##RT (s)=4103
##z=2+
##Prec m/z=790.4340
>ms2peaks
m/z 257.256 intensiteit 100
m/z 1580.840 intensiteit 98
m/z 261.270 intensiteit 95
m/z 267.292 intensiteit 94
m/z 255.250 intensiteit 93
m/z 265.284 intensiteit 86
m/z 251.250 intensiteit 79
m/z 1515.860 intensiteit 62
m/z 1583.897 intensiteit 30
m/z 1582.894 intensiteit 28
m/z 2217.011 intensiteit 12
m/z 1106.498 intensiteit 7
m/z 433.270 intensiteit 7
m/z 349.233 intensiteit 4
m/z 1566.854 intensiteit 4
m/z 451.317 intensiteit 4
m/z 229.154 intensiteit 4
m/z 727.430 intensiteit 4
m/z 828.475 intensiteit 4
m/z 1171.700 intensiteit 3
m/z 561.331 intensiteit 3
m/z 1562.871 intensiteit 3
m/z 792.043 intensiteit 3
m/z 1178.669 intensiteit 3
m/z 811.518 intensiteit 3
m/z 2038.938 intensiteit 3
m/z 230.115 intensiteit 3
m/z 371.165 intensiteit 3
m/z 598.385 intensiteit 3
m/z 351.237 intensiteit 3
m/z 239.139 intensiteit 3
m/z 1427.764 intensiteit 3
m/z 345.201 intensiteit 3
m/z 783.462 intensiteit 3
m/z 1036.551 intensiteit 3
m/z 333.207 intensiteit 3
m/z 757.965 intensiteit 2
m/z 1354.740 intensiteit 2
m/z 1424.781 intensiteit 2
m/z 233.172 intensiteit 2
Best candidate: [TMTpro]-QAM[Oxidation]TTEFK[TMTpro]
ID confidence: very likely, 90%
Calculated mass: 1578.8573 Da; Precursor mass error: -2.4 ppm; Intensity explained: 2%; Precursor neutral mass: 1578.853 Da; Order taken from the database: A2-T4
Fragment ions: b1 433.27 | y1 451.32 | y3 727.43 | y4 828.48 | y2 598.39

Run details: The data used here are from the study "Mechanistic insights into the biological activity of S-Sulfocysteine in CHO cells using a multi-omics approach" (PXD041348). Sample from Cricetulus griseus. Sample conditions: run type: fraction series; strain: CHO-K1 GS; material: cells; extract: tryptic peptides, high pH reversed-phase fraction; fraction: fraction 3. Enzymatic digestion was performed using trypsin. Spectrometer: timsTOF Pro.